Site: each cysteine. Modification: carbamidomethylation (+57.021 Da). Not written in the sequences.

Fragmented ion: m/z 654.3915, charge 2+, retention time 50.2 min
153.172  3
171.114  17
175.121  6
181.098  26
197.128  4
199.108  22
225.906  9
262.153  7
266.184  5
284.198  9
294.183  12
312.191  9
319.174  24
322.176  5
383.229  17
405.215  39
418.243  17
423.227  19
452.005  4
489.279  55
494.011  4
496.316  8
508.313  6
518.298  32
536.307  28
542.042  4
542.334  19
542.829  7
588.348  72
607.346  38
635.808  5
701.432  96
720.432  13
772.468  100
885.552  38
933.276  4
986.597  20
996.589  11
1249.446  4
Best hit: (-17.03)-QIPTLALVAVGSR
ID confidence: 99%
Molecular formula: C59H102N16O17; Monoisotopic mass: 1306.7609 Da; Precursor mass error: +5.8 ppm; Share of listed intensity explained: 93%; Bond coverage: 11 of 12; Observed mass: 1306.768 Da; Order not shown by the fragments: Q1-I2
Annotated peaks: 171.114 [int. VA] | 175.121 [y1+] | 181.098 [int. PT-H2O] | 197.128 [a2+] | 199.108 [int. PT] | 262.153 [y2+] | 284.198 [int. ALV] | 294.183 [a3+] | 312.191 [int. IPT] | 319.174 [y3+] | 322.176 [b3+] | 383.229 [int. PTLA] | 405.215 [b4-H2O+] | 418.243 [y4+] | 423.227 [b4+] | 489.279 [y5+] | 496.316 [int. PTLAL] | 508.313 [a5+] | 518.298 [b5-H2O+] | 536.307 [b5+] | 542.334 [y11++] | 588.348 [y6+] | 607.346 [b6+] | 701.432 [y7+] | 720.432 [b7+] | 772.468 [y8+] | 885.552 [y9+] | 986.597 [y10+]

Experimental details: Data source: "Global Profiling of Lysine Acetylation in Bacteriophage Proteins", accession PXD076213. Protease used: trypsin. MS2 spectra: HCD, acquired on Q Exactive HF.